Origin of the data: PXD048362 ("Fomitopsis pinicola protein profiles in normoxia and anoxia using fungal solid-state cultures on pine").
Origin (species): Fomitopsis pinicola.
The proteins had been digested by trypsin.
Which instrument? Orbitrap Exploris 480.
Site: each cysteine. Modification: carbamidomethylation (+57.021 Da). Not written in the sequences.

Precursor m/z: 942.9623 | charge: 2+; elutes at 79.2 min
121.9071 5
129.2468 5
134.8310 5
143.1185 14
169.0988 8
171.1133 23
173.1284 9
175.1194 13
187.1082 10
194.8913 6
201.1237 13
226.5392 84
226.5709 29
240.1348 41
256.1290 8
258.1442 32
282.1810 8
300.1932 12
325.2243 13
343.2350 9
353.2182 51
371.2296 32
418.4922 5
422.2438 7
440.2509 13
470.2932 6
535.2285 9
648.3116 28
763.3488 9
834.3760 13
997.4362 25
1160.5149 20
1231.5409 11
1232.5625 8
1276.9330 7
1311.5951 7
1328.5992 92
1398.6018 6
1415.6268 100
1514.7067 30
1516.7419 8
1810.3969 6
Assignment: AVSLVSPAYYADLACER
ID confidence: 0.99
Mods: only the fixed ones | Chemical formula: C83H129N21O27S | Backbone bonds with an ion: 13 of 16 | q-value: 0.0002 | Measured neutral mass: 1883.910 Da
Peak assignments: a2 143.12; internal PA 169.10; b2 171.11; internal SL-CO 173.13; y1 175.12; internal VS 187.11; internal SL 201.12; b3-H2O 240.13; internal SPA 256.13; b3 258.14; internal VSL-H2O 282.18; internal VSL 300.19; a4 343.24; b4-H2O 353.22; b4 371.23; b5 470.29; y4 535.23; y5 648.31; y6 763.35; y7 834.38; y8 997.44; y9 1160.51; y10 1231.54; y11 1328.60; y12-NH3 1398.60; y12 1415.63; y13 1514.71